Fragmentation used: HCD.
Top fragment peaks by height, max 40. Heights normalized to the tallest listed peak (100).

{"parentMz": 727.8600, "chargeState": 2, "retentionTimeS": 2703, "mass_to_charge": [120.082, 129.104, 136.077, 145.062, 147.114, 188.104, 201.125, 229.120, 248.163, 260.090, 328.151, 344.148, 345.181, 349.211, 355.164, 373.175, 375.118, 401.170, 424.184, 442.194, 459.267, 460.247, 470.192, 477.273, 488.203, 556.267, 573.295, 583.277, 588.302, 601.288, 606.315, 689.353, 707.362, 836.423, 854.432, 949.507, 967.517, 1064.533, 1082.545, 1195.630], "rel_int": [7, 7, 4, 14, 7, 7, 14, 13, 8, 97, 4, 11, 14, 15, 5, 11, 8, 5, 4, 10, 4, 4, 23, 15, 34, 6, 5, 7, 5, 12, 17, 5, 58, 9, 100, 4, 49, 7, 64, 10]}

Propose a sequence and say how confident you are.
- SGDLDLFTEQTTK | 0.99

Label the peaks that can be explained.
* 120.082 = imm F
* 129.104 = y1-H2O
* 145.062 = b2
* 147.114 = y1
* 201.125 = int. DL-CO
* 229.120 = int. DL
* 248.163 = y2
* 260.090 = b3
* 344.148 = int. DLD
* 345.181 = y6-H2O++
* 349.211 = y3
* 355.164 = b4-H2O
* 373.175 = b4
* 401.170 = int. GDLD
* 460.247 = y4-NH3
* 470.192 = b5-H2O
* 477.273 = y4
* 488.203 = b5
* 573.295 = a6
* 583.277 = b6-H2O
* 588.302 = y5-H2O
* 601.288 = b6
* 606.315 = y5
* 689.353 = y6-H2O
* 707.362 = y6
* 836.423 = y7-H2O
* 854.432 = y7
* 949.507 = y8-H2O
* 967.517 = y8
* 1064.533 = y9-H2O
* 1082.545 = y9
* 1195.630 = y10

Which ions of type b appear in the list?
b2, b3, b4, b5 and b6.

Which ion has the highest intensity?
m/z 854.432 is identified as y7, representing the last 7 residues (FTEQTTK), charge 1+.